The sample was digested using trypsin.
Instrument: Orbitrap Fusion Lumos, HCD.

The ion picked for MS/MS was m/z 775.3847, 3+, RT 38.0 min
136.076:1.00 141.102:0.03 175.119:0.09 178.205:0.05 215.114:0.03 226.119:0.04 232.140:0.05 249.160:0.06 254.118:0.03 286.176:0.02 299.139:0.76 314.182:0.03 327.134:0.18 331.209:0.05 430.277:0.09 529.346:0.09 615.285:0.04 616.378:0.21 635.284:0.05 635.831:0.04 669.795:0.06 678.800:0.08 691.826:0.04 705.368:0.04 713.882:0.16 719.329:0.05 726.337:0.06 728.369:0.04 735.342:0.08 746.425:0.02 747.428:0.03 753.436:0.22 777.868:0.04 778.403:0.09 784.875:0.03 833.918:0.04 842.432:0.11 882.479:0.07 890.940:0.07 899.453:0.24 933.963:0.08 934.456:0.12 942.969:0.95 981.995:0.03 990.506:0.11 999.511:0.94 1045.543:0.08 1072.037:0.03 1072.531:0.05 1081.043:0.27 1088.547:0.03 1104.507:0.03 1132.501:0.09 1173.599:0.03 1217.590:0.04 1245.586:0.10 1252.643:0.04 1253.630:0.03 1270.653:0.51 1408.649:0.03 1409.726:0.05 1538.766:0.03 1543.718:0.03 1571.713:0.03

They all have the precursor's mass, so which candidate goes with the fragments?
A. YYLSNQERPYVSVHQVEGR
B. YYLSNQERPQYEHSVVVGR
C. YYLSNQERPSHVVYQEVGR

B.

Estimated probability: 99%
Peak annotations: 136.076 (imm. Y), 175.119 (y(1)), 215.114 (y(2)-NH3), 226.119 (int PQ), 232.140 (y(2)), 286.176 (int SVV), 299.139 (a(2)), 314.182 (y(3)-NH3), 327.134 (b(2)), 331.209 (y(3)), 430.277 (y(4)), 529.346 (y(5)), 616.378 (y(6)), 635.831 (y(11)++), 705.368 (y(12)-NH3++), 713.882 (y(12)++), 753.436 (y(7)), 778.403 (y(13)++), 833.918 (y(14)-NH3++), 842.432 (y(14)++), 882.479 (y(8)), 890.940 (y(15)-NH3++), 899.453 (y(15)++), 933.963 (y(16)-H2O++), 934.456 (y(16)-NH3++), 942.969 (y(16)++), 990.506 (y(17)-H2O++), 999.511 (y(17)++), 1045.543 (y(9)), 1072.037 (y(18)-H2O++), 1072.531 (y(18)-NH3++), 1081.043 (y(18)++), 1173.599 (y(10)), 1252.643 (y(11)-H2O), 1253.630 (y(11)-NH3), 1270.653 (y(11)), 1409.726 (y(12)-NH3), 1538.766 (y(13)-NH3), 1543.718 (a(12)), 1571.713 (b(12))